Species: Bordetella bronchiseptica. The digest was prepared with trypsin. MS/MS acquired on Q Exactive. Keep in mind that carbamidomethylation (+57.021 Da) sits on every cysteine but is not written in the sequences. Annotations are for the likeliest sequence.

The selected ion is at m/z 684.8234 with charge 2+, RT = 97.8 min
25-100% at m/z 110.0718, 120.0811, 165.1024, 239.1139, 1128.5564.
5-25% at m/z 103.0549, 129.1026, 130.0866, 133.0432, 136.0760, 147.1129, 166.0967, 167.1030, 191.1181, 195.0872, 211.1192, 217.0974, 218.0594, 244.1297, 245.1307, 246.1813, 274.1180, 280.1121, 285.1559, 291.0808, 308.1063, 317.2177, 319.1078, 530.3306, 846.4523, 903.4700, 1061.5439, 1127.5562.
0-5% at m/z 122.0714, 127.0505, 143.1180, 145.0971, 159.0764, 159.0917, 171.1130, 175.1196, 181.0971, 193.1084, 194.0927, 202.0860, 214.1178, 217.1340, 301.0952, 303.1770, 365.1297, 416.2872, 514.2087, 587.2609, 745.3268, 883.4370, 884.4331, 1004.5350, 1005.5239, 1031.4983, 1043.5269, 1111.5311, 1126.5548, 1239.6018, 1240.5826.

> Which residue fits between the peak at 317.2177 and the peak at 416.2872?
The peaks are 99.0695 apart, matching valine (V) with residue mass 99.0684.

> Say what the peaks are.
y1 +K	147.1129
y2 +V	246.1813
y3 +A	317.2177
y4 +V	416.2872
y5 +N	530.3306
y8 +CGV	846.4523
y9 +G	903.4700
y11 +GT	1061.5439
b2 +FC	308.1063
b3 +G	365.1297
y1-H2O	129.1026
y1-NH3	130.0866
y11-H2O	1043.5269
a2	280.1121
internal-NVA	285.1559
internal-CGT-H2O	301.0952
internal-CGT	319.1078
imm(F)	120.0811
imm(C(cam))	133.0432

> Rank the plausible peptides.
FCGTGCGVNVAVK
Estimated confidence: 99%

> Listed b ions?
b2 and b3.

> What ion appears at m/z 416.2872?
m/z 416.2872 is y4: the last 4 residues (VAVK), charge 1+.

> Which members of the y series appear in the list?
y1, y2, y3, y4, y5, y8, y9 and y11.

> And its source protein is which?
Periplasmic nitrate reductase (napA, Q7WIQ1), residues 48 to 60.